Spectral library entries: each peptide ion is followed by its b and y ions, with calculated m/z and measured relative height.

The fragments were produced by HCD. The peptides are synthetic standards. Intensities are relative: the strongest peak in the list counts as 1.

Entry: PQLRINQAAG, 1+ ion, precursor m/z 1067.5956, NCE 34
226.119   1.00 = b2
339.203   0.48 = b3
495.304   0.92 = b4
722.431   0.38 = b6
729.400   0.15 = y7
842.484   0.20 = y8
921.526   0.16 = b8
992.564   0.25 = b9

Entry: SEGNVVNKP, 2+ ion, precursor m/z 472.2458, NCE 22
116.071   0.65 = y1
217.082   0.74 = b2
358.208   0.28 = y3
457.277   0.42 = y4
487.215   0.51 = b5
727.410   1.00 = y7
828.421   0.45 = b8

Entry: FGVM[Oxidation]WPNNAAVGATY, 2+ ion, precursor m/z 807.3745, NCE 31
182.081   0.57 = y1
205.097   0.06 = b2
283.129   1.00 = y2
304.166   0.16 = b3
354.166   0.04 = y3
411.187   0.03 = y4
451.201   0.38 = b4
510.256   0.08 = y5
637.280   0.27 = b5
848.376   0.03 = b7
962.419   0.06 = b8
977.469   0.03 = y10
1033.456   0.09 = b9
1104.493   0.21 = b10
1203.562   0.05 = b11
1260.583   0.03 = b12
1331.620   0.03 = b13

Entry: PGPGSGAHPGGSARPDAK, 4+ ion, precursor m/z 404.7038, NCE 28
147.113   0.16 = y1
155.081   0.47 = b2
218.150   0.74 = y2
319.170   0.22 = y10^3
331.156   0.20 = b8^2
429.725   0.11 = y9^2
430.230   0.11 = y4
436.553   0.09 = y14^3
453.209   0.14 = b6
455.560   0.15 = y15^3
466.888   0.57 = b16^3
478.251   0.89 = y10^2
487.911   1.00 = y16^3
506.918   0.31 = y17^3
524.246   0.19 = b7
610.810   0.10 = y13^2
654.326   0.17 = y14^2
661.305   0.19 = b8
682.837   0.84 = y15^2
858.443   0.13 = y9
955.496   0.19 = y10

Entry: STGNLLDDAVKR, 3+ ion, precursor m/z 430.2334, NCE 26
175.119   0.07 = y1
189.087   0.25 = b2
201.645   0.01 = y3^2
237.163   0.05 = y4^2
246.108   0.01 = b3
294.677   0.09 = y5^2
303.214   0.06 = y2
352.190   0.13 = y6^2
360.151   0.02 = b4
402.282   0.07 = y3
408.732   0.36 = y7^2
465.274   0.27 = y8^2
473.235   0.03 = b5
473.319   0.11 = y4
522.296   0.16 = y9^2
550.807   1.00 = y10^2
588.346   0.19 = y5
601.330   0.12 = y11^2
703.373   0.60 = y6
816.457   0.38 = y7
929.541   0.07 = y8

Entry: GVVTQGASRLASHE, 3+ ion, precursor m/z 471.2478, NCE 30
148.060   0.13 = y1
157.097   0.23 = b2
256.166   0.07 = b3
285.119   0.12 = y2
357.213   0.03 = b4
372.151   0.09 = y3
435.725   0.03 = y8^2
443.188   0.03 = y4
464.236   0.32 = y9^2
528.265   0.45 = y10^2
556.273   0.04 = y5
564.312   0.02 = b12^2
578.789   1.00 = y11^2
628.323   0.71 = y12^2
799.406   0.05 = y7
870.443   0.03 = y8
927.464   0.21 = y9
1055.523   0.04 = y10

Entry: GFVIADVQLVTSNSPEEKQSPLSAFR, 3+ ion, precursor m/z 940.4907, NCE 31
175.119   0.12 = y1
205.097   0.65 = b2
304.166   1.00 = b3
322.187   0.04 = y2
393.224   0.05 = y3
417.250   0.17 = b4
480.257   0.08 = y4
488.287   0.07 = b5
603.314   0.08 = b6
690.393   0.20 = y6
694.862   0.12 = y12^2
702.382   0.06 = b7
738.378   0.07 = y13^2
777.425   0.18 = y7
795.400   0.05 = y14^2
830.441   0.06 = b8
838.916   0.11 = y15^2
889.439   0.26 = y16^2
905.484   0.14 = y8
938.974   0.24 = y17^2
943.525   0.03 = b9
995.516   0.13 = y18^2
1033.579   0.08 = y9
1059.545   0.17 = y19^2
1162.621   0.05 = y10
1166.593   0.13 = y21^2
1202.111   0.16 = y22^2
1258.653   0.06 = y23^2
1388.717   0.17 = y12
1475.749   0.06 = y13
1589.792   0.03 = y14
1676.824   0.04 = y15
1777.871   0.07 = y16

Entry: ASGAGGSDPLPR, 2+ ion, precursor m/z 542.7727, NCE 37
159.076   0.05 = b2
175.119   0.03 = y1
216.098   0.12 = b3
272.172   0.12 = y2
287.135   0.02 = b4
344.156   0.01 = b5
385.256   0.01 = y3
399.709   0.01 = y8^2
482.309   1.00 = y4
597.336   0.04 = y5
684.367   0.04 = y6
741.389   0.10 = y7
798.410   0.34 = y8
869.448   0.05 = y9
926.469   0.10 = y10
1013.501   0.01 = y11